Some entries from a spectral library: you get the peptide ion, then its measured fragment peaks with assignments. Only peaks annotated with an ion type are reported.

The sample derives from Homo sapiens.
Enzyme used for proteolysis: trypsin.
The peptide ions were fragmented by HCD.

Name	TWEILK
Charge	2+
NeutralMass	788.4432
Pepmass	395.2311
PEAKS
129.103	49% "y1-H2O"
130.087	42% "y1-NH3"
147.114	65% "y1"
159.093	14% "imm W"
199.182	5% "int IL-CO"
215.140	20% "int EI-CO"
225.125	9% "int EI-H2O"
227.178	2% "int IL"
242.188	20% "y2-H2O"
243.136	34% "int EI"
243.171	3% "y2-NH3"
260.141	100% "a2"
260.198	74% "y2"
270.126	8% "b2-H2O"
288.136	55% "b2"
316.131	25% "int WE"
336.195	5% "y5-NH3++"
338.210	3% "int EIL-H2O"
356.221	3% "int EIL"
373.284	32% "y3"
399.170	2% "b3-H2O"
417.180	12% "b3"
429.215	16% "int WEI"
484.317	59% "y4-H2O"
502.327	97% "y4"
688.408	38% "y5"
Probability correct: 99%

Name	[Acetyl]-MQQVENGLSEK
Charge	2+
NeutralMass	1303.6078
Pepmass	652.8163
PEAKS
101.071	14% "imm Q"
129.102	27% "y1-H2O"
130.086	27% "y1-NH3"
146.063	100% "a1"
147.113	39% "y1"
274.122	15% "a2"
284.106	27% "b2-H2O"
302.117	35% "b2"
363.187	25% "y3"
430.174	21% "b3"
533.289	14% "y5"
647.335	23% "y6"
776.378	52% "y7"
875.445	59% "y8"
986.480	34% "y9-NH3"
1003.504	68% "y9"
1114.532	25% "y10-NH3"
Probability correct: 90%

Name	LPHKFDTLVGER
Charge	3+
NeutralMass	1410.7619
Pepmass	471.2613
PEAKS
102.056	4% "imm E"
110.072	31% "imm H"
120.081	22% "imm F"
158.093	6% "y1-NH3"
175.119	32% "y1"
183.150	10% "a2"
207.125	5% "int PH-CO"
211.145	11% "b2"
230.630	7% "y4++"
235.119	25% "int PH"
266.162	12% "int HK"
344.157	5% "y3-NH3"
361.184	75% "y3"
363.214	5% "int PHK"
411.219	9% "b7-H2O++"
420.225	9% "b7++"
433.567	11% "y11+++"
443.226	5% "y4-NH3"
460.252	100% "y4"
528.257	6% "int HKFD"
532.792	7% "y9++"
573.336	18% "y5"
592.315	5% "y10-H2O++"
601.321	23% "y10++"
625.308	6% "int PHKFD"
649.846	13% "y11++"
674.383	16% "y6"
726.358	5% "int PHKFDT"
789.411	9% "y7"
821.431	4% "b7-H2O"
839.442	7% "b7"
936.480	23% "y8"
1064.574	15% "y9"
Probability correct: 99%

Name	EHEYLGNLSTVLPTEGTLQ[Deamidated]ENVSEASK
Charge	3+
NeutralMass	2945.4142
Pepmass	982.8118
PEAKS
147.113	27% "y1"
171.113	37% "int LG"
181.098	26% "int PT-H2O"
199.109	31% "int PT"
234.146	31% "y2"
243.134	21% "int LQ[Deamidated]"
249.100	28% "b2-H2O"
267.110	38% "b2"
396.154	39% "b3"
434.225	22% "y4"
521.258	66% "y5"
541.205	16% "b4-H2O"
559.218	37% "b4"
644.304	19% "a5"
672.298	54% "b5"
729.321	25% "b6"
734.371	51% "y7"
786.877	21% "y15-H2O++"
825.358	30% "b7-H2O"
826.348	24% "b7-NH3"
843.364	69% "b7"
863.417	37% "y8"
939.434	25% "b8-NH3"
956.448	61% "b8"
992.447	51% "y9"
1105.551	32% "y10"
1126.531	29% "b10-H2O"
1127.512	41% "b10-NH3"
1144.536	21% "b10"
1225.592	35% "b11-H2O"
1243.610	30% "b11"
1244.607	35% "b11 iso1"
1263.616	39% "y12"
1356.688	40% "b12"
1392.662	25% "y13"
1590.759	100% "y15"
Probability correct: 99%